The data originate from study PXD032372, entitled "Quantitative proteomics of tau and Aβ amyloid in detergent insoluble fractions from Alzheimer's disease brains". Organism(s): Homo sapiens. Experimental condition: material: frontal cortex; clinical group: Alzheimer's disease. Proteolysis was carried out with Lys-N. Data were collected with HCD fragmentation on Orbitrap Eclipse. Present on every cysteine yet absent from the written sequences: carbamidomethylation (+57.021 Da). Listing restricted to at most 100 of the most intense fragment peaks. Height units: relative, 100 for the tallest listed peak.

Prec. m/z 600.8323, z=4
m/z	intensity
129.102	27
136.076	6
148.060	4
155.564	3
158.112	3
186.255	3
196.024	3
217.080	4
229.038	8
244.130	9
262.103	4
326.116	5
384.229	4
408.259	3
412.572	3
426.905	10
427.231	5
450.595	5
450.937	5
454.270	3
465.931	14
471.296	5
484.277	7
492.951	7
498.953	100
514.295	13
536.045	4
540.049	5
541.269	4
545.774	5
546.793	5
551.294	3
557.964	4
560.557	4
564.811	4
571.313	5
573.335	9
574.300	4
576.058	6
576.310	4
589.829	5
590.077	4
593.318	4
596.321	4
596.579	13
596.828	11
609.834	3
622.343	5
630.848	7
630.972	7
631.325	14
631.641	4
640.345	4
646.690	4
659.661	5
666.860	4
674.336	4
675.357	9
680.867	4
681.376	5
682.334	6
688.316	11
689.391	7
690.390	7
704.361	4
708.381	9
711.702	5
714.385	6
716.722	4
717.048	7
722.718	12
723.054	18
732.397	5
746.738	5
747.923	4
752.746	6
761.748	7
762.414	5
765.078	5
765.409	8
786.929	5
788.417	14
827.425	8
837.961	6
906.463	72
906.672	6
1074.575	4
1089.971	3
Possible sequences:
- KRYIETDPANRDRRTPITVV 90%
Error: -1.4 ppm; Precursor neutral mass: 2399.300 Da
Explained peaks: 471.296 is y8^2 | 747.923 is y13^2 | 498.953 is y13^3 | 690.390 is b5 | 906.463 is b7 +TD | 761.748 is b19^3 | 596.579 is parent-NH3^4 | 136.076 is Imm-Y | 596.828 is parent-NH3^4 isotope